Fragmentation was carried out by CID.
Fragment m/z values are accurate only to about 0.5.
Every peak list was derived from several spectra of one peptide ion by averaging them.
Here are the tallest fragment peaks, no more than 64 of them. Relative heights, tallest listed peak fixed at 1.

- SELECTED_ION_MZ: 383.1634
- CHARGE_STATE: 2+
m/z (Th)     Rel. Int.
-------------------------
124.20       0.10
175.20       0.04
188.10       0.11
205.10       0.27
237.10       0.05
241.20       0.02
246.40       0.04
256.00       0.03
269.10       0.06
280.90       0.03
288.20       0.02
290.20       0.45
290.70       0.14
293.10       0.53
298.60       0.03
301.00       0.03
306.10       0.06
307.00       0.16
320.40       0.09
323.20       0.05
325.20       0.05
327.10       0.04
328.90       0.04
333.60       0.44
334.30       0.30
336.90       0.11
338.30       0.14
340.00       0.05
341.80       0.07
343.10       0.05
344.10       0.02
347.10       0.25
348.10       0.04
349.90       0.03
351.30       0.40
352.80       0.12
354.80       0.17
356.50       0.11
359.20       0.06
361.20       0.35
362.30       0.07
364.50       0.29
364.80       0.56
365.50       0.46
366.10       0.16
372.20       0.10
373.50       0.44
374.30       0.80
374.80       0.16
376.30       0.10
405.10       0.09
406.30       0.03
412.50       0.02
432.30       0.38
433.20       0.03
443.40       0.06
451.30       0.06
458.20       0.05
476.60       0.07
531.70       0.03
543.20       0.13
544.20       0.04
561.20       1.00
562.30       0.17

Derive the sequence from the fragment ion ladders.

A neutral mass of 764.312 Da follows from the precursor at m/z 383.1634 with charge 2+.

y ladder as read from the C-terminus, with water plus a proton (19.018) as the base:
y1 175.20: +156.18 = R
y2 290.20: +115.00 = D
y3 361.20: +71.00 = A
y4 432.30: +71.10 = A
y5 561.20: +128.90 = E
MH+ minus the last y ion: 204.12 = a gap, perhaps C + T, or F + G, or G + M(+15.99)

b series, reading in from the N-terminus, initial value a proton (1.007):
b2 205.10: +204.09 = a gap, perhaps C + T, or F + G, or G + M(+15.99)
b4 405.10: +200.00 = a gap, perhaps A + E, or C + P, or L/I + S, or T + V
MH+ minus water minus the last b ion: 342.21 = a gap, perhaps R + W

Partial sequence: [gap 204.09]EAADR.

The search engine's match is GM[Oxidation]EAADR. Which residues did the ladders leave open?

Gap 204.09 -> GM[Oxidation] (204.057)
The peptide's calculated mass is 764.312 Da.

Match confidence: firm
Explained peaks:
| m/z | ion |
|---|---|
| 561.20 | y5 |
| 374.30 | precursor-H2O^2+ |
| 290.20 | y2 |
| 432.30 | y4 |
| 361.20 | y3 |
| 205.10 | b2 |
| 562.30 | y5 13C |
| 354.80 | y6^2+ |
| 405.10 | b4 |
| 362.30 | y3 13C |
| 306.10 | a3 |
| 458.20 | b5-H2O |
| 175.20 | y1 |
| 433.20 | y4 13C |
| 406.30 | b4 13C |